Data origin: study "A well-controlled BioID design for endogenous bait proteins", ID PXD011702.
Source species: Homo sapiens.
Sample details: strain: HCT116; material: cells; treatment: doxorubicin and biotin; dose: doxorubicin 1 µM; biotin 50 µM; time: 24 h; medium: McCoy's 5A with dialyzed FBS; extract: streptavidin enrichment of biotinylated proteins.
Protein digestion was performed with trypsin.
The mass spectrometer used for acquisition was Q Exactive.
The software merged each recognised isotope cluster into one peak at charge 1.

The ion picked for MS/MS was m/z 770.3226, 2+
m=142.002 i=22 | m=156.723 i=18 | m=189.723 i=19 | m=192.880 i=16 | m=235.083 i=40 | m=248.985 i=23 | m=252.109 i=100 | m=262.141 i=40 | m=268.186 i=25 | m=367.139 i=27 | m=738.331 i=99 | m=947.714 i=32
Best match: NHDGSYSM[Oxidation]QIEDK, more likely than not, 80%
Neutral mass: 1538.631 Da
Fragment matches: b2-NH3 (235.083); b2 (252.109); y2 (262.141); b3 (367.139)